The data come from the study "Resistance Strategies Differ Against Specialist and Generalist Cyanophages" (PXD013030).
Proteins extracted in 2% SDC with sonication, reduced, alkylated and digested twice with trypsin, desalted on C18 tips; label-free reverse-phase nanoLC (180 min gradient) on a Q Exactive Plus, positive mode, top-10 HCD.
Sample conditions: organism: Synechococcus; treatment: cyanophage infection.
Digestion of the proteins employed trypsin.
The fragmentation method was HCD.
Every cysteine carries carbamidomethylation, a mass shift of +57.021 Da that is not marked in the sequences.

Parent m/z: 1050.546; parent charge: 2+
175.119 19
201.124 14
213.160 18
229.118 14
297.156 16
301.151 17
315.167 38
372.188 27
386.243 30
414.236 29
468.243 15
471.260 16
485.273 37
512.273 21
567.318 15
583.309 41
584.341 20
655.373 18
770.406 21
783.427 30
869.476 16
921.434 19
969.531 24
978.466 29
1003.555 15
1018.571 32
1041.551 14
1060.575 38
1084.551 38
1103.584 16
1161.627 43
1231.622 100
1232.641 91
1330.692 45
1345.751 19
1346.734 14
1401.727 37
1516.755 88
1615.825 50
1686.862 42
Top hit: LSNVAVDAVFDSVSIATTYK
Chance of being right: 0.99
Bonds covered: 13 of 19 | Observed mass: 2099.077 Da
Identified fragments:
mz,ion
1231.622,y11
1516.755,y14
1615.825,y15
1330.692,y12
1686.862,y16
583.309,y5
1084.551,y10
315.167,b3
485.273,b5
1401.727,y13
783.427,y7
386.243,a4
414.236,b4
372.188,internal SNVA
969.531,y9
770.406,b8
512.273,y4
584.341,b6
301.151,internal SNV
297.156,b3-18
869.476,b9
567.318,b6-17
468.243,b5-17
201.124,b2
1041.551,precursor-18^2+